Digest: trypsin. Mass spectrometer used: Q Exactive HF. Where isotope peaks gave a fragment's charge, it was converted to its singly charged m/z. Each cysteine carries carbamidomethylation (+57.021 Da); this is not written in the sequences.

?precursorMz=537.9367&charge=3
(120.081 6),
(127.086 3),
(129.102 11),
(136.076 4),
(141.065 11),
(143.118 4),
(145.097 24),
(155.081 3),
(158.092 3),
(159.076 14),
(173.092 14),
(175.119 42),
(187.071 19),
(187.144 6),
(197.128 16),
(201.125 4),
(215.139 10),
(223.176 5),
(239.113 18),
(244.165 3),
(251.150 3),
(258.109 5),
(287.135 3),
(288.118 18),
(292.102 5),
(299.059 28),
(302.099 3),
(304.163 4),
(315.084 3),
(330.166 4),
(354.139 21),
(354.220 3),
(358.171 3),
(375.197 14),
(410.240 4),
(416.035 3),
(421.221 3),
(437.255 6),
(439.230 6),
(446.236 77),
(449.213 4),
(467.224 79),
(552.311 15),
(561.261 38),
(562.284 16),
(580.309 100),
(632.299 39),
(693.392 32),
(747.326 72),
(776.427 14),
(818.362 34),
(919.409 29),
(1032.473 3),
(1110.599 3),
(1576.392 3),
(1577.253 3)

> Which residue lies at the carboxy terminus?
Residue: arginine (R).

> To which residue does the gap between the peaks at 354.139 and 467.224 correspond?
Peak-to-peak difference 113.085; matches leucine or isoleucine (L/I), residue mass 113.084.

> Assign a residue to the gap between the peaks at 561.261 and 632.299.
The gap is 71.038, which matches alanine (A), residue mass 71.037.

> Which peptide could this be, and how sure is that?
HTDLILTADADAAER (confidence 99%)

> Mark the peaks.
175.119 (y1), 304.163 (y2), 375.197 (y3), 446.236 (y4), 561.261 (y5), 632.299 (y6), 747.326 (y7), 818.362 (y8), 919.409 (y9), 239.113 (b2), 354.139 (b3), 467.224 (b4), 580.309 (b5), 693.392 (b6), 158.092 (y1-NH3), 287.135 (y2-NH3), 358.171 (y3-NH3), 449.213 (b4-H2O), 776.427 (b7-H2O), 439.230 (a4), 552.311 (a5), 145.097 (internal TA-CO), 155.081 (internal TA-H2O), 159.076 (internal AD-CO), 173.092 (internal TA), 187.071 (internal AD), 187.144 (internal LT-CO), 197.128 (internal LT-H2O), 215.139 (internal LT), 258.109 (internal ADA), 288.118 (internal TAD), 302.099 (internal DAD), 330.166 (internal TDL)

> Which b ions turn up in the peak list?
b2, b3, b4, b5 and b6.

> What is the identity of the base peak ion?
The peak at m/z 580.309 comes from b5, that is, the first 5 residues (HTDLI), charge 1+.

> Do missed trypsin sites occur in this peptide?
No missed cleavages.

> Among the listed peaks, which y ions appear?
y1, y2, y3, y4, y5, y6, y7, y8 and y9.